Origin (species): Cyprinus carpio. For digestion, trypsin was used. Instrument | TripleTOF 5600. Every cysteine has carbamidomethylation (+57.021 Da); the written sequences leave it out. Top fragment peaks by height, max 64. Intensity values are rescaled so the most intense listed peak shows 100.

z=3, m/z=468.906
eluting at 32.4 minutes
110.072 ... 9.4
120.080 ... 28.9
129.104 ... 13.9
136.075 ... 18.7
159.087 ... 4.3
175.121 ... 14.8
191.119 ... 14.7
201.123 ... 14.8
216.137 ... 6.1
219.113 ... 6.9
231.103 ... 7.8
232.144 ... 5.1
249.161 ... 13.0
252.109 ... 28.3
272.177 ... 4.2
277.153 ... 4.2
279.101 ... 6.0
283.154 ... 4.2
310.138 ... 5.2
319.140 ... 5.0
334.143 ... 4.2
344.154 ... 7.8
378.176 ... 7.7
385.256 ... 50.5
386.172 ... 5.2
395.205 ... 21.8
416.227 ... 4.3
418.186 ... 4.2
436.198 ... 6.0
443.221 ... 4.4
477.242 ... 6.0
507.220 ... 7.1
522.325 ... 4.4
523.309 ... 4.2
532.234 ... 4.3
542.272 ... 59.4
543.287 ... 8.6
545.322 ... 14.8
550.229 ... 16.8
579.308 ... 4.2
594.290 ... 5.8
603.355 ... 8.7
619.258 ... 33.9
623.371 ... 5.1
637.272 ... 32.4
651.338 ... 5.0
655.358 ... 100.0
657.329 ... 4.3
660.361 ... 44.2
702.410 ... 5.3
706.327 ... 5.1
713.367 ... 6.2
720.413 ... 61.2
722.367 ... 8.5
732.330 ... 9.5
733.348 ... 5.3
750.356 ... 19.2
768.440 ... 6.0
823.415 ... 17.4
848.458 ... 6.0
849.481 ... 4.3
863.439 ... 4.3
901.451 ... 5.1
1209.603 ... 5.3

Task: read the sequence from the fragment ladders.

The precursor at m/z 468.906 with charge 3+ has a neutral mass of 1403.696 Da.

y series, read from the C-terminus, beginning at water plus a proton (19.018):
y1 175.121: +156.103 = R
y2 232.144: +57.023 = G
y3 395.205: +163.061 = Y
y4 542.272: +147.067 = F
y5 655.358: +113.086 = L/I
y6 768.440: +113.082 = L/I
MH+ minus the last y ion: 636.26 = residues not identified by this step

b series, N-terminal residue first, counted from a proton (1.007):
b2 252.109: +251.102 = perhaps H + N (order unknown)
b4 436.198: +184.089 = perhaps P + S (order unknown)
b5 550.229: +114.031 = N
b6 637.272: +87.043 = S
b7 750.356: +113.084 = L/I
b8 863.439: +113.083 = L/I

So far the sequence reads [gap 251.102][gap 184.089]NSLLFYGR, with masses in place of the unread parts. Read L as L or I.

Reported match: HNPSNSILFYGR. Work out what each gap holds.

The gap of 251.102 is HN, calculated 251.102.
The gap of 184.089 is PS, calculated 184.085.
The whole peptide comes to 1403.695 Da, against 1403.696 measured.

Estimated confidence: secure
Identified fragments: immonium H 110.072 | immonium F 120.080 | immonium Y 136.075 | y1 175.121 | internal SI 201.123 | y2 232.144 | b2 252.109 | b6-H2O^2+ 310.138 | b6^2+ 319.140 | y3-NH3 378.176 | y3 395.205 | b4-H2O 418.186 | b4 436.198 | b5-H2O 532.234 | y4 542.272 | b5 550.229 | b6-H2O 619.258 | b6 637.272 | y5 655.358 | b7-H2O 732.330 | b7 750.356 | y6 768.440 | b8 863.439